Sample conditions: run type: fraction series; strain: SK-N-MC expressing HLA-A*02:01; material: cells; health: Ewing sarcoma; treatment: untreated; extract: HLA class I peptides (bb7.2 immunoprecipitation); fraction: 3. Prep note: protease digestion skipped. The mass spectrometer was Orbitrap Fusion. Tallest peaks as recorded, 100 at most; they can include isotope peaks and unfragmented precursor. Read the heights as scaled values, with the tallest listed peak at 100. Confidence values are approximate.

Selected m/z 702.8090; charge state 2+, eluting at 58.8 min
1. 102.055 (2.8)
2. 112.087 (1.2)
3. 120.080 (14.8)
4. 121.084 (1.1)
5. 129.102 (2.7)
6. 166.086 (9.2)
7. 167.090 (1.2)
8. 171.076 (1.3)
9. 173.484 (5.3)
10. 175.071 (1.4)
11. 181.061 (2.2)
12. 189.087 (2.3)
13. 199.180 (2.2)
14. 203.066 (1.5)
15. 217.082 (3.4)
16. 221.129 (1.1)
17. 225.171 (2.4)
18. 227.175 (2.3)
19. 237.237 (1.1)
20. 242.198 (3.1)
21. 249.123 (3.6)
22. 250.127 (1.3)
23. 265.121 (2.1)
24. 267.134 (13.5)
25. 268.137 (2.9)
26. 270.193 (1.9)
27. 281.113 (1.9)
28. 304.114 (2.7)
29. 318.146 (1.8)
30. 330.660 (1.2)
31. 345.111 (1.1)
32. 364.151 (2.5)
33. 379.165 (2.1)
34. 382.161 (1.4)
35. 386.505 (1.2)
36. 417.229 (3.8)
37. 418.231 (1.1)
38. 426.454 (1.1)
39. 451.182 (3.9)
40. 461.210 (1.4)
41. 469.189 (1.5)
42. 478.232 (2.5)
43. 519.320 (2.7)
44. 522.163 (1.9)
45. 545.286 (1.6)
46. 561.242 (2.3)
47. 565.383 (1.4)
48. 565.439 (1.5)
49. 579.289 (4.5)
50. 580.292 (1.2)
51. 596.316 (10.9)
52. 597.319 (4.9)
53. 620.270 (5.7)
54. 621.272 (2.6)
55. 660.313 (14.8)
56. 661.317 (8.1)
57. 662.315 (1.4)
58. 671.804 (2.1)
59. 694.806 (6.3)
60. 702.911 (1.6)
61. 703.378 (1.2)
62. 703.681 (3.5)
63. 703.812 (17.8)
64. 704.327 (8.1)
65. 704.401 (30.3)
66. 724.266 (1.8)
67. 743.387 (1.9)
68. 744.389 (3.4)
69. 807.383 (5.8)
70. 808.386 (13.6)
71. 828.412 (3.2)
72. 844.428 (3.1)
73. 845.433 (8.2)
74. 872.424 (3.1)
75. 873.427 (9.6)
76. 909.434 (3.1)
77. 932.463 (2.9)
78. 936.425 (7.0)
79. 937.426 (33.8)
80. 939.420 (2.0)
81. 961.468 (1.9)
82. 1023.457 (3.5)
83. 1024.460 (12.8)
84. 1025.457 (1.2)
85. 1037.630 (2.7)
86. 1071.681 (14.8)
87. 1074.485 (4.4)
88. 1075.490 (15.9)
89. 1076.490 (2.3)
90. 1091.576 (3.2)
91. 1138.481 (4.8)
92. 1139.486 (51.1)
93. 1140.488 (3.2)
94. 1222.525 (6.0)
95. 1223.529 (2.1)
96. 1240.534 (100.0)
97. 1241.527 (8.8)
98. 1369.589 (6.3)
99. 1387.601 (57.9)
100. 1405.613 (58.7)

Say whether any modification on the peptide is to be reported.
Yes, this peptide carries oxidation on M3.

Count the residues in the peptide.
The peptide is 11 residues long.

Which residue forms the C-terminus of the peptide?
F = phenylalanine.

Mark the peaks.
166.086 y1
267.134 y2
382.161 y3
469.189 y4
270.193 b2
417.229 b3
545.286 b4
660.313 b5
330.660 b5 2+
807.383 b6
936.425 b7
1023.457 b8
1138.481 b9
620.270 b10 2+
249.123 y2-H2O
364.151 y3-H2O
451.182 y4-H2O
596.316 b5-CH4SO
743.387 b6-CH4SO
872.424 b7-CH4SO
1074.485 b9-CH4SO
242.198 a2
102.055 imm. E
112.087 imm. R-NH3
120.080 imm. F
121.084 imm. F M+1
167.090 y1 M+1
250.127 y2-H2O M+1
268.137 y2 M+1
418.231 b3 M+1
597.319 b5-CH4SO M+1
661.317 b5 M+1
662.315 b5 M+2

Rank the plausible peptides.
1. RIM(ox)QDFESDTF - confident